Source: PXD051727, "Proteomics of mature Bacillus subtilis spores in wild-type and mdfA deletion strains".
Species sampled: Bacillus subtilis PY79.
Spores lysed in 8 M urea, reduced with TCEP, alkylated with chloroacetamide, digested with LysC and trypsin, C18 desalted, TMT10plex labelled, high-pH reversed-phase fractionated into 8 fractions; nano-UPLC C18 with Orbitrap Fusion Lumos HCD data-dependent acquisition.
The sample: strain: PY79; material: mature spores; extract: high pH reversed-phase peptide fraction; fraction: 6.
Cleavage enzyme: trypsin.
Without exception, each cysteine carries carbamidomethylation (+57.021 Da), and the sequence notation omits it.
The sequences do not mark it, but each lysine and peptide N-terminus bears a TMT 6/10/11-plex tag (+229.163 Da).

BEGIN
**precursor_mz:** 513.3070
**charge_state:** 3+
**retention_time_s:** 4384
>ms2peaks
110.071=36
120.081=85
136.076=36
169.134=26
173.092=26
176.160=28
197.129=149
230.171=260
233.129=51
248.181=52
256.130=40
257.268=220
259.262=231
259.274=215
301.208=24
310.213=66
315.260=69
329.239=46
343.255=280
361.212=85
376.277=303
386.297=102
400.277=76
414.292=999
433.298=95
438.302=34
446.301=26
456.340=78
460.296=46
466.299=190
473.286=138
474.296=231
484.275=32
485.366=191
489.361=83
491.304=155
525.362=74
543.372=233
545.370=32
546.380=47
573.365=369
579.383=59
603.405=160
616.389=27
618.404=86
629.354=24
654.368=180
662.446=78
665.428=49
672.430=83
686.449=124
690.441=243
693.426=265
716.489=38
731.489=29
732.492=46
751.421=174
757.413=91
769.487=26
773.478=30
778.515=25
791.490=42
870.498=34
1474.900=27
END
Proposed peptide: MLVITPYDK
Match confidence: 0.99
Modifications: only the fixed ones; Formula: C66[13C]8H122N12[15N]2O18S; Monoisotopic mass: 1536.8991 Da; Bond coverage: 8 of 8; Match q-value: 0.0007; From protein: Ribosome-recycling factor (frr, P81101); Residues: 64-72; Taxon: Bacillus subtilis; Stretches of unproven order: none
Annotated peaks: 573.365 (b3) | 376.277 (y1) | 230.171 (whole tag) | 474.296 (b2) | 654.368 (y3) | 751.421 (y4) | 491.304 (y2) | 686.449 (b4) | 361.212 (b1) | 136.076 (imm(Y)) | 545.370 (a3) | 446.301 (a2) | 769.487 (b5-18)